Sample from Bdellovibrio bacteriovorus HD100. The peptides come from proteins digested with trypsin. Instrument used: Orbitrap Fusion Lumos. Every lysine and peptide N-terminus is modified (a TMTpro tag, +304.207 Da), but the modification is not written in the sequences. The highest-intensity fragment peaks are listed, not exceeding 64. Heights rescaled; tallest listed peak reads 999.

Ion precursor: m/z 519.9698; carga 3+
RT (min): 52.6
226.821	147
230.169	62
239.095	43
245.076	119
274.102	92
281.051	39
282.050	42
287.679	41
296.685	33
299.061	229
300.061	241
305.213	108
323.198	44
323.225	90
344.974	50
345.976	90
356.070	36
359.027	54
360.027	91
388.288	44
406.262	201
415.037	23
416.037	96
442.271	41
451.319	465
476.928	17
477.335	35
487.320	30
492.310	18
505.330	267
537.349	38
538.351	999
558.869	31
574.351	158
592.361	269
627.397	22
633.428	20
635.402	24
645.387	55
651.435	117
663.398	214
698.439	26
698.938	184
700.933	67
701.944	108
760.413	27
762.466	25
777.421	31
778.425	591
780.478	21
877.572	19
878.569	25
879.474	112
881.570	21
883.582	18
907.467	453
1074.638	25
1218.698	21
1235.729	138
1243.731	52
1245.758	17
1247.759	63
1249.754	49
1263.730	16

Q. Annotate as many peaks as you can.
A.
ion	m/z
DE internal	245.076
SAD internal	274.102
intact tag	305.213
b1	406.262
y1	451.319
a2	477.335
b2-H2O	487.320
b2	505.330
y2	538.351
b3-H2O	574.351
b3	592.361
y3-H2O	633.428
a4	635.402
b4-H2O	645.387
y3	651.435
b4	663.398
b5-H2O	760.413
y4-H2O	762.466
b5	778.425
y4	780.478
a6	879.474
b6	907.467

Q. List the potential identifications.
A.
1. TVSADELSK, 0.99

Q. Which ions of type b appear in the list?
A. b1, b2, b3, b4, b5 and b6.

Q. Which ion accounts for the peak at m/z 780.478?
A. m/z 780.478 is assigned as y4, that is, the last 4 residues (ELSK), charge 1+.

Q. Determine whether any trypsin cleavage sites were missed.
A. Missed cleavages: none.